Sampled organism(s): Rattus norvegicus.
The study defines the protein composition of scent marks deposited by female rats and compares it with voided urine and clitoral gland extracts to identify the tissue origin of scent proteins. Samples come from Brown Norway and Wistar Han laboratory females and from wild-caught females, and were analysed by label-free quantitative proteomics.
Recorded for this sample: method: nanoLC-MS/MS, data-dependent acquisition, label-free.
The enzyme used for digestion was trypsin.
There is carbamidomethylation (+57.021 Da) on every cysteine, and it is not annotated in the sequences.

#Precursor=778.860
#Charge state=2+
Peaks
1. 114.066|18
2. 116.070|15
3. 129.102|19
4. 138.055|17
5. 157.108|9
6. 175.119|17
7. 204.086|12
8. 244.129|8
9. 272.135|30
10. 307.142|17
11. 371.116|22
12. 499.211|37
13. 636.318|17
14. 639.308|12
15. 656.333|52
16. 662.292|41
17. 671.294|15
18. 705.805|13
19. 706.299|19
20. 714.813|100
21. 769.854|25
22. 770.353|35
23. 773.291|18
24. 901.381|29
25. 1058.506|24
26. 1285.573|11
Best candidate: RDGVLDSVTDQDSK and a sodium ion in place of a proton (+21.982 Da), position not fixed by the fragments (40%)
Peak assignments: b6 656.333 | b12++ 662.292 | y4 499.211 | prec-NH3++ 770.353 | b2 272.135 | y8 901.381 | prec-H2O++ 769.854 | b10 1058.506 | y1-H2O 129.102 | b13++ 705.805 | b6-NH3 639.308 | y12 1285.573